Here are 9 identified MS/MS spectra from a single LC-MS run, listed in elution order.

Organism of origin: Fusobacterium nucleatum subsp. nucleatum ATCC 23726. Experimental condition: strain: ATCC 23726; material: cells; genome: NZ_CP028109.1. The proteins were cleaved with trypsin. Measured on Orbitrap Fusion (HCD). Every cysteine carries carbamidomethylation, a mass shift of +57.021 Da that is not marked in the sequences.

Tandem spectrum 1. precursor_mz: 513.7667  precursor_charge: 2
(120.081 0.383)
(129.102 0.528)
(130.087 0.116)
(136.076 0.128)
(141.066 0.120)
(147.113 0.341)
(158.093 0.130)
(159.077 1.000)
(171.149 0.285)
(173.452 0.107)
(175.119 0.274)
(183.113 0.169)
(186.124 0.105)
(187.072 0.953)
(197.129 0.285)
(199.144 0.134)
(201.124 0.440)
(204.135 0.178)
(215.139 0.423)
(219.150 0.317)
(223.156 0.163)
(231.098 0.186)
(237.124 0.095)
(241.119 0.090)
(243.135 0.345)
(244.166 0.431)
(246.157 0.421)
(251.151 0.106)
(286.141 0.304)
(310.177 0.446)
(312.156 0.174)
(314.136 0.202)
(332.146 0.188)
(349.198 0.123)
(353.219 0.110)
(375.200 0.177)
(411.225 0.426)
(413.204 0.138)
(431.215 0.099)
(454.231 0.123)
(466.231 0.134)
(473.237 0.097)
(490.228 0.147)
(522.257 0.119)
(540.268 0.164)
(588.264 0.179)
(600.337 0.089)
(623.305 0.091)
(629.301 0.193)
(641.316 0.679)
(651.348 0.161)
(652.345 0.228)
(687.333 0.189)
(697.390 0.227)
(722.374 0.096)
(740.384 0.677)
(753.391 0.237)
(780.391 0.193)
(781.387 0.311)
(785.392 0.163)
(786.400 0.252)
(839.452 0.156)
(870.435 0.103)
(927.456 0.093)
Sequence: DAVVTETYK as its M+1 isotope, very likely, 90%
Backbone bonds with an ion: 7 of 8
Peaks accounted for: 129.10: y1-H2O | 130.09: y1-NH3 | 136.08: imm. Y | 147.11: y1 | 159.08: a2 | 187.07: b2 | 286.14: b3 | 310.18: y2 | 312.16: y5-H2O^2 | 314.14: internal-TET-H2O | 332.15: internal-TET | 411.23: y3 | 431.22: internal-VTET | 522.26: y4-H2O | 540.27: y4 | 623.31: y5-H2O | 641.32: y5 | 722.37: y6-H2O | 740.38: y6 | 839.45: y7

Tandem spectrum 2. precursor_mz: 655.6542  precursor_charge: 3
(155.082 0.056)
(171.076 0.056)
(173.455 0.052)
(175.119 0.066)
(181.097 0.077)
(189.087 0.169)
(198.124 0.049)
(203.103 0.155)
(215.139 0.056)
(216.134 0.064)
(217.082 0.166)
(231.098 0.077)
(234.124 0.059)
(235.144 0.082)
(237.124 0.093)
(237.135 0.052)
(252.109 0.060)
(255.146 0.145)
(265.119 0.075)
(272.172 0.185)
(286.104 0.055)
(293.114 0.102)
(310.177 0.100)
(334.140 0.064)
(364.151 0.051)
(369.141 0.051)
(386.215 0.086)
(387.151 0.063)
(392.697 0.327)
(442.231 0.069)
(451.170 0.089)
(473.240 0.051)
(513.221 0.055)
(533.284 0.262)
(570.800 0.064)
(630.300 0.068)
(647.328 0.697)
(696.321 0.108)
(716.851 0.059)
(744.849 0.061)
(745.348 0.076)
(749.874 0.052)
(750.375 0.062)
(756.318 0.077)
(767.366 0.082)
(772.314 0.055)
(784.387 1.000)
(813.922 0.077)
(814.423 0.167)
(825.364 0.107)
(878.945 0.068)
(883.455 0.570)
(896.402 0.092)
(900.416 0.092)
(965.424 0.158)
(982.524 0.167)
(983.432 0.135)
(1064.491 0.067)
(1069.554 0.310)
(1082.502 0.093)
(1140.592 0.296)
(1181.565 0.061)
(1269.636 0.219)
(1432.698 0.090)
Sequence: KSESTYEASVVHNFNPR, near certain, 99%
Precursor mass error: +1.0 ppm
Backbone bonds with an ion: 12 of 16
Peaks accounted for: 171.08: internal-ST-H2O | 175.12: y1 | 189.09: internal-ST | 198.12: b2-H2O | 216.13: b2 | 217.08: internal-SE | 237.12: internal-TY-CO | 237.14: internal-VH | 252.11: internal-HN | 255.15: y2-NH3 | 265.12: internal-TY | 272.17: y2 | 293.11: internal-YE | 364.15: internal-YEA | 386.22: y3 | 392.70: y6^2 | 442.23: y7^2 | 513.22: internal-HNFN | 533.28: y4 | 570.80: y10^2 | 630.30: y5-NH3 | 647.33: y5 | 696.32: b6 | 784.39: y6 | 825.36: b7 | 883.46: y7 | 896.40: b8 | 965.42: b9-H2O | 982.52: y8 | 983.43: b9 | 1064.49: b10-H2O | 1069.55: y9 | 1082.50: b10 | 1140.59: y10 | 1181.57: b11 | 1269.64: y11

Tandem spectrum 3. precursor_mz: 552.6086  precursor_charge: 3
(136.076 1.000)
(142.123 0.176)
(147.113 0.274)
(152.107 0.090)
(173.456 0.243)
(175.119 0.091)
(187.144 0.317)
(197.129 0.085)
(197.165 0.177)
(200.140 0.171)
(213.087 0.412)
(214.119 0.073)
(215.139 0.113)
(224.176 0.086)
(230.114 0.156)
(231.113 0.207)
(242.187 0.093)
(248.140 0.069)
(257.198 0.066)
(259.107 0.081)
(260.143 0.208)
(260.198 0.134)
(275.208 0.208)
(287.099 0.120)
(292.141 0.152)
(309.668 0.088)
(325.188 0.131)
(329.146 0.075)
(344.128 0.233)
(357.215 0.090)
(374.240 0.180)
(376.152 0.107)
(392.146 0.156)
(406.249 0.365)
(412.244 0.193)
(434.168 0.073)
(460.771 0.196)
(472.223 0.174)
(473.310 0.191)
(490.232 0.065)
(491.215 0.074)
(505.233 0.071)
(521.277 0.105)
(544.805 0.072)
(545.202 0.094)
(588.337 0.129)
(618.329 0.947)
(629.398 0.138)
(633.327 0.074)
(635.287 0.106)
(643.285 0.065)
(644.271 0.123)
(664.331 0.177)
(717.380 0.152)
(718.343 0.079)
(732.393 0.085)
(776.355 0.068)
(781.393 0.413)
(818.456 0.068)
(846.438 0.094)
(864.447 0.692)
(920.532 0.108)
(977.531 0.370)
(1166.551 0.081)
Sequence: LTQFGDNVYPDMKK, near certain, 99%
Precursor mass error: +0.9 ppm
Backbone bonds with an ion: 9 of 13
Peaks accounted for: 136.08: imm. Y | 147.11: y1 | 187.14: a2 | 197.13: b2-H2O | 215.14: b2 | 257.20: y2-H2O | 275.21: y2 | 287.10: internal-GDN | 309.67: y5^2 | 325.19: b3-H2O | 329.15: internal-DNV | 344.13: internal-PDM | 376.15: internal-YPD | 406.25: y3 | 434.17: internal-FGDN | 472.22: internal-PDMK | 521.28: y4 | 618.33: y5 | 776.36: b7 | 781.39: y6 | 1166.55: y10

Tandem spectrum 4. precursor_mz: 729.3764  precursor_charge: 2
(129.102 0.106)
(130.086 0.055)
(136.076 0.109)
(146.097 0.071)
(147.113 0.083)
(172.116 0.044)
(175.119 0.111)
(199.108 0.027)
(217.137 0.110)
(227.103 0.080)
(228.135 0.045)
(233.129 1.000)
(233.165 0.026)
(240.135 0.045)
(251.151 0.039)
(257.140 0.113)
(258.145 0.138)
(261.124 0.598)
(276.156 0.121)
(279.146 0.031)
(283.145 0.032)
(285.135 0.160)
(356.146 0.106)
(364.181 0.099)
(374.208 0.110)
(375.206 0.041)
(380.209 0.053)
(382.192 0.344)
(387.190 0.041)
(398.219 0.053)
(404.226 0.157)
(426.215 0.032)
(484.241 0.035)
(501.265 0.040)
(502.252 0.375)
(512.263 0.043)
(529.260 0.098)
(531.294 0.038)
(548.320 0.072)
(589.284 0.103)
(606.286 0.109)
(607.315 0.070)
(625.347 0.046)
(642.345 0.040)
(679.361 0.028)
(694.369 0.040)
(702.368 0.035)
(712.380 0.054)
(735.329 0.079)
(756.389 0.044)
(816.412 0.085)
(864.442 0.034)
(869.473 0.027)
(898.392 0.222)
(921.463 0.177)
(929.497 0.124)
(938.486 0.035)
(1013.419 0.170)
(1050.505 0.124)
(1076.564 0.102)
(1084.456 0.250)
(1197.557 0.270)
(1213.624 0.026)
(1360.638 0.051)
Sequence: MIHFINLSPEEK, near certain, 99%
Precursor mass error: -0.1 ppm
Backbone bonds with an ion: 9 of 11
Peaks accounted for: 129.10: y1-H2O | 130.09: y1-NH3 | 147.11: y1 | 217.14: a2 | 258.15: y2-H2O | 276.16: y2 | 356.15: internal-PEE | 364.18: b3-H2O | 375.21: internal-FIN | 382.19: b3 | 387.19: y3-H2O | 398.22: internal-IHF | 484.24: y4-H2O | 501.27: a4 | 502.25: y4 | 512.26: internal-HFIN | 529.26: b4 | 589.28: y5 | 607.32: y10^2 | 642.35: b5 | 702.37: y6 | 756.39: b6 | 816.41: y7 | 869.47: b7 | 929.50: y8 | 938.49: b8-H2O | 1076.56: y9 | 1213.62: y10

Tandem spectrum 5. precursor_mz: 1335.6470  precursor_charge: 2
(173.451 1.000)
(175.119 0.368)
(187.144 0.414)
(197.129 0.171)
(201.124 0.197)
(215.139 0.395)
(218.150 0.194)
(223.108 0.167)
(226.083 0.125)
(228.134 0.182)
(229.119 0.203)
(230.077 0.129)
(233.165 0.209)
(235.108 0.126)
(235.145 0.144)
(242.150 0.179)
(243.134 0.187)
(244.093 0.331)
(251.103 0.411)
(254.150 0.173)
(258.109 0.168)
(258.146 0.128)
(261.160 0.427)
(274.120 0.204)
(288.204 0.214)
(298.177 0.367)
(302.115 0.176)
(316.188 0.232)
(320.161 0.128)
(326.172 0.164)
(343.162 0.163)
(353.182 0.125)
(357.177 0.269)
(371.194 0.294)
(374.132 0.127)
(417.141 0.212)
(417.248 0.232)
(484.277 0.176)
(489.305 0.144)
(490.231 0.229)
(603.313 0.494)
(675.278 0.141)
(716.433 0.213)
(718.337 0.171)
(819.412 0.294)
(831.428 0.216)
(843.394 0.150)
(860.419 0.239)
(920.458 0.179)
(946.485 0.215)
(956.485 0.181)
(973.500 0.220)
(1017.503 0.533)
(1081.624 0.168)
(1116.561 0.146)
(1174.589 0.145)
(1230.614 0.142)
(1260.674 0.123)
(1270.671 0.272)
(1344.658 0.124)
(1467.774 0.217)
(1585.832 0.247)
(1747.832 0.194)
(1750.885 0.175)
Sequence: TLTISDNGIGMTYEEVDDNIGTIAK, very likely, 90%
Precursor mass error: +2.0 ppm
Backbone bonds with an ion: 7 of 24
Peaks accounted for: 187.14: a2 | 197.13: b2-H2O | 201.12: y2-NH3 | 215.14: b2 | 218.15: y2 | 298.18: b3-H2O | 316.19: b3 | 489.31: y5 | 716.43: y7 | 946.49: y9 | 1174.59: y11

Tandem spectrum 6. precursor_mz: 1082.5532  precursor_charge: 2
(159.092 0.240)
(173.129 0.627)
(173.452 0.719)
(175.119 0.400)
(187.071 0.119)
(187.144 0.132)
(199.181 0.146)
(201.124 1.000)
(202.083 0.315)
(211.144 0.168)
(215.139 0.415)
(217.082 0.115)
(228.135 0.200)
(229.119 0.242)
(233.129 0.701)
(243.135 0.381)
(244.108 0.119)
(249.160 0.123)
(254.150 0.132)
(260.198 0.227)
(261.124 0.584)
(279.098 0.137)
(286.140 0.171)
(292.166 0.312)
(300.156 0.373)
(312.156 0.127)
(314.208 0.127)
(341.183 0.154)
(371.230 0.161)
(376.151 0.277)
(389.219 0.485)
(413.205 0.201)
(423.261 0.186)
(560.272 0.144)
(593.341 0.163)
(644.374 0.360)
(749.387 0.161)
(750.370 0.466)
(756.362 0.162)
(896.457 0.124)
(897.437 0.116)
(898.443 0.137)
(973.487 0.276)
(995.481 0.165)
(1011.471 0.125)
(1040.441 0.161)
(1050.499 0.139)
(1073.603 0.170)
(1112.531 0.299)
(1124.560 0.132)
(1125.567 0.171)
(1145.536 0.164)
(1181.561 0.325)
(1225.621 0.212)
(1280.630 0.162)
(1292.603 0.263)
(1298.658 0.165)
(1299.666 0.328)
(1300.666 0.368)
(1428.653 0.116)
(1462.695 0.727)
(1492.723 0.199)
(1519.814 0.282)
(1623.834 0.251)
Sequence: TVLPYKPSVEFFSMDYIK, very likely, 90%
Precursor mass error: -2.0 ppm
Backbone bonds with an ion: 7 of 17
Peaks accounted for: 173.13: a2 | 201.12: b2 | 260.20: y2 | 314.21: b3 | 389.22: internal-PYK | 413.21: internal-PSVE | 423.26: y3 | 560.27: internal-PSVEF | 756.36: y6 | 973.49: y16-H2O^2 | 1050.50: y8 | 1462.70: y12

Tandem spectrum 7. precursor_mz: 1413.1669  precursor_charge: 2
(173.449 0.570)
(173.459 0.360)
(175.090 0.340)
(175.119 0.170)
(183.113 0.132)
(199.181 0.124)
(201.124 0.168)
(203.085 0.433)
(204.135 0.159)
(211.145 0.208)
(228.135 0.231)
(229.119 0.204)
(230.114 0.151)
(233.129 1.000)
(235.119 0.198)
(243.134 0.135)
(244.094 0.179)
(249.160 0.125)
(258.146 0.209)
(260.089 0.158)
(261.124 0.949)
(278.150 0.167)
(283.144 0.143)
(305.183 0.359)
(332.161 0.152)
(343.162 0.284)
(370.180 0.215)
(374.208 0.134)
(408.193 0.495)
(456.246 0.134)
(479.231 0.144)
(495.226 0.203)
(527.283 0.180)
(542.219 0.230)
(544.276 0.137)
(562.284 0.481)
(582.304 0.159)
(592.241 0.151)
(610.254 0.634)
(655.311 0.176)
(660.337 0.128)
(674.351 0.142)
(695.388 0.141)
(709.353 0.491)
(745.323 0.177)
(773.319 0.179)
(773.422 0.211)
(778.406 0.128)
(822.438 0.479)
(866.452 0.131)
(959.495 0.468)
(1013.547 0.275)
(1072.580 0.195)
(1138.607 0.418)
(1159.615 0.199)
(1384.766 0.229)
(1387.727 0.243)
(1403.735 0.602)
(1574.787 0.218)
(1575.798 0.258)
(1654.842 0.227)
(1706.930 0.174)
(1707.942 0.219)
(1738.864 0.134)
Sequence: AMLPYFSDYYGNPFSLHLFGAETGK, very likely, 90%
Precursor mass error: -0.5 ppm
Backbone bonds with an ion: 11 of 24
Peaks accounted for: 175.09: a2 | 203.09: b2 | 204.14: y2 | 305.18: y3 | 332.16: internal-PFS | 374.21: internal-LPY | 408.19: internal-PYF | 495.23: internal-PYFS | 544.28: y6-H2O | 562.28: y6 | 582.30: internal-PFSLH | 610.25: internal-PYFSD | 695.39: internal-PFSLHL | 709.35: y7 | 773.32: internal-PYFSDY | 822.44: y8 | 959.50: y9 | 1072.58: y10 | 1159.62: y11 | 1403.74: y13 | 1574.79: y15 | 1575.80: y15 13C

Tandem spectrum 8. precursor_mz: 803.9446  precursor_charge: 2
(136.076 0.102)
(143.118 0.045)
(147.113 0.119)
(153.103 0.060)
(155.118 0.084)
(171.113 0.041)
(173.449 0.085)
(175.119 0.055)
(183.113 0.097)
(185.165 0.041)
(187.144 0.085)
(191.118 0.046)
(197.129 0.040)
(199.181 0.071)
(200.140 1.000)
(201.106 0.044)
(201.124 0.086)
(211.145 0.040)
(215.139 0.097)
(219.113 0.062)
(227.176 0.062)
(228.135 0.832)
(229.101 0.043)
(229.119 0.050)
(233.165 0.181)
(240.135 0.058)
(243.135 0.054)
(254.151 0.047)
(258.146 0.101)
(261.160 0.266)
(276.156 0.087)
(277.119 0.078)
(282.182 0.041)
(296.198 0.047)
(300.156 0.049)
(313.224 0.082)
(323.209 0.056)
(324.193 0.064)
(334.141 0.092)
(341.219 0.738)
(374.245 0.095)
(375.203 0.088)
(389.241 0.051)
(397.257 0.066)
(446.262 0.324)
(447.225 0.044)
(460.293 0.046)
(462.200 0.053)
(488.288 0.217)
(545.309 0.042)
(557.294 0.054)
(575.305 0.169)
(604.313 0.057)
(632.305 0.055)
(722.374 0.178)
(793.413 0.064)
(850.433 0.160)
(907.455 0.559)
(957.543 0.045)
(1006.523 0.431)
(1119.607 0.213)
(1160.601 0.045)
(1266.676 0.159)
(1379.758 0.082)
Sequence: NILFIVGGAFEGLEK, near certain, 99%
Precursor mass error: -1.2 ppm
Backbone bonds with an ion: 13 of 14
Peaks accounted for: 143.12: internal-GL-CO | 147.11: y1 | 171.11: internal-GL | 191.12: internal-AF-CO | 199.18: internal-IL-CO | 200.14: a2 | 215.14: internal-LE-CO | 219.11: internal-AF | 227.18: internal-IL | 228.14: b2 | 233.17: internal-LF-CO | 243.14: internal-LE | 258.15: y2-H2O | 261.16: internal-LF | 276.16: y2 | 277.12: internal-FE | 300.16: internal-EGL | 313.22: a3 | 323.21: b3-H2O | 324.19: b3-NH3 | 334.14: internal-FEG | 341.22: b3 | 374.25: internal-ILF | 389.24: y3 | 446.26: y4 | 447.23: internal-FEGL | 460.29: a4 | 488.29: b4 | 557.29: y5-H2O | 575.31: y5 | 722.37: y6 | 793.41: y7 | 850.43: y8 | 907.46: y9 | 1006.52: y10 | 1119.61: y11 | 1266.68: y12 | 1379.76: y13

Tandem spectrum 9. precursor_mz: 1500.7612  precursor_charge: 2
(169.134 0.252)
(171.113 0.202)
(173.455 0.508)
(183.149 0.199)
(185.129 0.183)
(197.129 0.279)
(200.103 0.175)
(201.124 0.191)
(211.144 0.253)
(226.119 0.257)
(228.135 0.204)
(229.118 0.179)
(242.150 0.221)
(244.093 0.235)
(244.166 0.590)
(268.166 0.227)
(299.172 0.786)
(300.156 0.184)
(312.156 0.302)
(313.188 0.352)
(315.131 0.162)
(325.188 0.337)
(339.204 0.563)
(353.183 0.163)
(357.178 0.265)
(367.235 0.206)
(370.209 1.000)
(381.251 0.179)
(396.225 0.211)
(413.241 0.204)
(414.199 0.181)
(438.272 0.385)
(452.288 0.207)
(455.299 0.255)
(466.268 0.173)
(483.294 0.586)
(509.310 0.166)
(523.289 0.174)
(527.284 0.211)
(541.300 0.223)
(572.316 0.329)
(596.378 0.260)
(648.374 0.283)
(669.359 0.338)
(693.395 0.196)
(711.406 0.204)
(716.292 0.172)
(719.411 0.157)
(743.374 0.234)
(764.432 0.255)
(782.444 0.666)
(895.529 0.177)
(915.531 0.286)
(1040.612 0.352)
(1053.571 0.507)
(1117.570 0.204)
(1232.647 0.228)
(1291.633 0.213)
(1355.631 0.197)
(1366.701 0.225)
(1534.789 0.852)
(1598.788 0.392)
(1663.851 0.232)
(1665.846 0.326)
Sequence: GIQALLDAIVNYMPAPTDVAM[Oxidation]VEGRDPK, very likely, 90%
Precursor mass error: -0.6 ppm
Backbone bonds with an ion: 12 of 27
Peaks accounted for: 171.11: b2 | 244.17: y2 | 299.17: b3 | 300.16: internal-LDA | 313.19: internal-IQA | 353.18: b4-NH3 | 370.21: b4 | 413.24: internal-ALLD | 455.30: a5 | 466.27: b5-NH3 | 483.29: b5 | 572.32: y5 | 596.38: b6 | 693.40: b7-H2O | 711.41: b7 | 764.43: b8-H2O | 782.44: b8 | 895.53: b9 | 1053.57: y10-CH4SO | 1117.57: y10 | 1366.70: y13-CH4SO | 1534.79: y15-CH4SO | 1598.79: y15